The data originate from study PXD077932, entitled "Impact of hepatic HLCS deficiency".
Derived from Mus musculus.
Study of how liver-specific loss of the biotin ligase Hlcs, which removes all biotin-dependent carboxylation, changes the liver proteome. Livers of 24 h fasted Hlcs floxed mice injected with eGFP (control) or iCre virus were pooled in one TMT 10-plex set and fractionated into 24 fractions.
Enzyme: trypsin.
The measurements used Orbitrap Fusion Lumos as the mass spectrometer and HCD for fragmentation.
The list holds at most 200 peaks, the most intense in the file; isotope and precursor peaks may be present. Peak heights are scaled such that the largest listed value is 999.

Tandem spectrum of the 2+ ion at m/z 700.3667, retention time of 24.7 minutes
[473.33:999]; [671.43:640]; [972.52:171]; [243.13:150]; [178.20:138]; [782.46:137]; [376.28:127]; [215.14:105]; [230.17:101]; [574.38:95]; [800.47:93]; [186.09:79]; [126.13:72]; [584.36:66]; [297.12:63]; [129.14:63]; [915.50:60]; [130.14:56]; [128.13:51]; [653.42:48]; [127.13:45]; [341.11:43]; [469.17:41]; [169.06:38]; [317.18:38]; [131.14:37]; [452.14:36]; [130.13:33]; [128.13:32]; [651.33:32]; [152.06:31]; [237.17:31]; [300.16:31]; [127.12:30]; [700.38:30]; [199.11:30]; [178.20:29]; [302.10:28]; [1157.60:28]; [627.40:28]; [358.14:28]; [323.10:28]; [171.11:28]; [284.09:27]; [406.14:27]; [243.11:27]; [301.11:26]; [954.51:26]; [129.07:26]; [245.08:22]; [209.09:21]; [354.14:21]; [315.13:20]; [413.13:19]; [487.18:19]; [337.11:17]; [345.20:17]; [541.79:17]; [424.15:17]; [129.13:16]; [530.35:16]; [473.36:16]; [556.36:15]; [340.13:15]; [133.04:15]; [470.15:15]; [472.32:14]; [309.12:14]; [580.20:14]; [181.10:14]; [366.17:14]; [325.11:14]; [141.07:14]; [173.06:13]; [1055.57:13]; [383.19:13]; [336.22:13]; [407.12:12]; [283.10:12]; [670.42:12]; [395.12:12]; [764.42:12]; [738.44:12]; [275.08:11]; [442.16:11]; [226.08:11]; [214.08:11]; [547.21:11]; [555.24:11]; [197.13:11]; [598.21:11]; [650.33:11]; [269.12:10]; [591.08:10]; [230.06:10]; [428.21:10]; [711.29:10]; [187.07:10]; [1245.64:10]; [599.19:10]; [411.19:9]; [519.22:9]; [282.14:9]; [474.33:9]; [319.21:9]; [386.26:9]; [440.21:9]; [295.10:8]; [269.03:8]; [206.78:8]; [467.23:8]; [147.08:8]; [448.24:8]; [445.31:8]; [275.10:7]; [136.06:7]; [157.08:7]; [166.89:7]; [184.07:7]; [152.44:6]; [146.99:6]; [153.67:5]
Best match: LEGQGDEPTPK[TMT6plex]
Match probability: 99%
Mods: a TMT 6/10/11-plex tag on K11 | Formula: C57[13C]4H99N14[15N]O22 | Calculated monoisotopic mass: 1398.7194 Da | Matched intensity: 74% | Bonds covered: 9 of 10 | Taxon: Mus musculus | Neutral mass: 1398.719 Da
Assignments: y2+ at 473.33 | y4+ at 671.43 | y7+ at 972.52 | b2+ at 243.13 | y5-H2O+ at 782.46 | y1+ at 376.28 | a2+ at 215.14 | cleaved tag at 230.17 | y3+ at 574.38 | y5+ at 800.47 | internal GQ at 186.09 | reporter ion at 126.13 | internal EGQ-H2O at 297.12 | reporter ion at 129.14 | y6+ at 915.50 | reporter ion at 130.14 | reporter ion at 128.13 | y4-H2O+ at 653.42 | reporter ion at 127.13 | internal EG-H2O at 169.06 | reporter ion at 131.14 | reporter ion at 130.13 | reporter ion at 128.13 | b3+ at 300.16 | reporter ion at 127.12 | internal PT at 199.11 | internal GDE at 302.10 | y9+ at 1157.60 | internal GQGD at 358.14 | internal PT-CO at 171.11 | internal GDE-H2O at 284.09 | internal GQG at 243.11 | internal QGD at 301.11 | y7-H2O+ at 954.51 | internal DE at 245.08 | internal EGQ at 315.13 | y8-H2O++ at 541.79 | reporter ion at 129.13 | y3-H2O+ at 556.36 | internal PT-H2O at 181.10 | internal GD at 173.06 | b4+ at 428.21 | b7-H2O+ at 711.29 | internal EG at 187.07 | b4-NH3+ at 411.19 | b3-H2O+ at 282.14 | y2+ 13C at 474.33 | b5-H2O+ at 467.23